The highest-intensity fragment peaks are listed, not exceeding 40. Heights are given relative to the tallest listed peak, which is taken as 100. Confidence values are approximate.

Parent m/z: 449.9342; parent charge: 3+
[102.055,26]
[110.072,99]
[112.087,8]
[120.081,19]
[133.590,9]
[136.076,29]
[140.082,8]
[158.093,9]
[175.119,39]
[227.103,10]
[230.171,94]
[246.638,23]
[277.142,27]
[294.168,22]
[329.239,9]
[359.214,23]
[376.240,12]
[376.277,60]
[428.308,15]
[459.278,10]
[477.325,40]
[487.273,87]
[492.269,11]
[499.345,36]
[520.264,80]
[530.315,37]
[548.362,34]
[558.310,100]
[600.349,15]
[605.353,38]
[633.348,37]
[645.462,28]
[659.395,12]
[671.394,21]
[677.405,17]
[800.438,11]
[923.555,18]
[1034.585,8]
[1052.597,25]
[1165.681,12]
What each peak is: {"y1": 376.28, "y2": 477.33, "y3": 548.36, "y4": 677.41, "b1": 359.21, "b2": 487.27, "b3": 558.31, "b4": 671.39, "b5": 800.44, "y4-H2O": 659.40, "a2": 459.28, "a3": 530.32, "imm. E": 102.06, "tag ion": 230.17}
Proposed sequence: (tmt)-EQALEATK(tmt) [99%]
Mods: a TMT 6/10/11-plex tag on the N-terminus and a TMT 6/10/11-plex tag on K8
Molecular formula: C53[13C]8H104N12[15N]2O19
Theoretical neutral mass: 1346.7811 Da
Protein: Rhotekin (RTKN, Q9BST9)
Taxon: Homo sapiens
Neutral mass: 1346.781 Da
Order not shown by the fragments: none

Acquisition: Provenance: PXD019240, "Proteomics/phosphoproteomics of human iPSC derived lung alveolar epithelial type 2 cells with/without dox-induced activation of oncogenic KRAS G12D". The sample comes from Homo sapiens. The sample: strain: iPSC line with NKX2-1 GFP and SFTPC tdTomato reporters; material: iPSC-derived alveolar epithelial type 2 cells; genotype: doxycycline-inducible KRAS G12D in AAVS1; extract: whole proteome; tmt mix: doxycycline vs vehicle. Protease for the digest: trypsin. Which instrument? Q Exactive HF-X. Fragments with a clear isotope pattern were recalculated as singly charged ions.